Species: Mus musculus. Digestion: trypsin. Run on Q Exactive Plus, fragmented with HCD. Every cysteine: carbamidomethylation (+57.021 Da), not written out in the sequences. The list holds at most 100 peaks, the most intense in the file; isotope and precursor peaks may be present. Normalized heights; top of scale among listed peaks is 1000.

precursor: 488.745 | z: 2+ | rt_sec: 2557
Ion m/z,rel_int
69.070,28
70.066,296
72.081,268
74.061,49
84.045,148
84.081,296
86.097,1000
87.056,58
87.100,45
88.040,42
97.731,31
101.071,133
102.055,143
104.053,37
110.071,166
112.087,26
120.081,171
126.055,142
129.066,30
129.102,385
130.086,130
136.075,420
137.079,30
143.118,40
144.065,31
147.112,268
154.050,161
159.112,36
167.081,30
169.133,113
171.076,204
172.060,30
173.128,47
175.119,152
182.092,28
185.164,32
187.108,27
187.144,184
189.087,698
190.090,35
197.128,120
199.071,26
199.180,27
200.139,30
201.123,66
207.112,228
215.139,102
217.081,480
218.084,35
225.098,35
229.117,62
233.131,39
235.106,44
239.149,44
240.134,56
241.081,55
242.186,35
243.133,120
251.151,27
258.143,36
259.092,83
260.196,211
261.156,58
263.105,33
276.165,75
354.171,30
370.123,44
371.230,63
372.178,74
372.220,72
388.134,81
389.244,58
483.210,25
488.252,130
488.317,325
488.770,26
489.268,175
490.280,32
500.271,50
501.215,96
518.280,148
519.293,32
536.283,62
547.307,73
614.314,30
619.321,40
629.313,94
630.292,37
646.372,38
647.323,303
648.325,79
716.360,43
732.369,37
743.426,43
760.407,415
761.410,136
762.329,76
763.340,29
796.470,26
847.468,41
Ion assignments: 147.112 -> y(1), 260.196 -> y(2), 518.280 -> y(4), 647.323 -> y(5), 760.407 -> y(6), 217.081 -> b(2), 129.102 -> y(1)-H2O, 130.086 -> y(1)-NH3, 242.186 -> y(2)-H2O, 371.230 -> y(3)-H2O, 500.271 -> y(4)-H2O, 629.313 -> y(5)-H2O, 630.292 -> y(5)-NH3, 199.071 -> b(2)-H2O, 189.087 -> a(2), 370.123 -> internal-EEE-H2O, 372.178 -> internal-ELE, 388.134 -> internal-EEE, 501.215 -> internal-ELEE, 84.045 -> imm(E-H2O), 84.081 -> imm(K-NH3), 86.097 -> imm(L/I), 102.055 -> imm(E), 87.100 -> imm(L/I) 13C, 190.090 -> a(2) 13C, 218.084 -> b(2) 13C, 648.325 -> y(5) 13C, 761.410 -> y(6) 13C
Best match: SELEEELK
ID confidence: likely, 70%
Competing matches: SEIEEELK - unlikely, 30%
Measured neutral mass: 975.475 Da